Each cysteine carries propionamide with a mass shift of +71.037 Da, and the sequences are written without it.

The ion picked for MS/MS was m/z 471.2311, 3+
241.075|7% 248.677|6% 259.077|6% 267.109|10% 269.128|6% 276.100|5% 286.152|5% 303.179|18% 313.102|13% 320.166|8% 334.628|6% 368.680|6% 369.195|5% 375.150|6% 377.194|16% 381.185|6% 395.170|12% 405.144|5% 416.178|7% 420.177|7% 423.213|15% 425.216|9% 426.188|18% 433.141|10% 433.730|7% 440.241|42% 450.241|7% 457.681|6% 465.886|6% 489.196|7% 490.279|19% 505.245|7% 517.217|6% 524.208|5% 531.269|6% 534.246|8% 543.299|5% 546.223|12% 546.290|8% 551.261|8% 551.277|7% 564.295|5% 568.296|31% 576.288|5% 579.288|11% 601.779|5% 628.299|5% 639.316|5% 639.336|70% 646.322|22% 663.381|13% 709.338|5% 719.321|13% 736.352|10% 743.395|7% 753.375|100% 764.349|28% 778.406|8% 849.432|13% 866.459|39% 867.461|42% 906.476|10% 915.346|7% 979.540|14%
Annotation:
| m/z | ion |
|---|---|
| 303.18 | y2 |
| 440.24 | y3 |
| 568.30 | y4 |
| 639.34 | y5 |
| 320.17 | y5²⁺ |
| 753.38 | y6 |
| 377.19 | y6²⁺ |
| 866.46 | y7 |
| 433.73 | y7²⁺ |
| 979.54 | y8 |
| 490.28 | y8²⁺ |
| 433.14 | b3 |
| 546.22 | b4 |
| 286.15 | y2-NH3 |
| 423.21 | y3-NH3 |
| 551.26 | y4-NH3 |
| 736.35 | y6-NH3 |
| 368.68 | y6-NH3²⁺ |
| 849.43 | y7-NH3 |
| 425.22 | y7-NH3²⁺ |
| 546.29 | y9-NH3²⁺ |
| 276.10 | a2 |
| 405.14 | a3 |
| 867.46 | y7 M+1 |
First choice: CEELLNAQHQR
Estimated confidence: 0.99
Alternative assignments: n/a
Modifications: only the fixed ones
Molecular formula: C57H94N20O20S
Error: +2.9 ppm
Residues the ladder does not order: C1-E3, Q10-R11

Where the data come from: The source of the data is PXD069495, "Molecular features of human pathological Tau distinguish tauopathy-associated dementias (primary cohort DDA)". Sample source (organism): Homo sapiens. Enzyme: trypsin. Spectra from timsTOF Pro.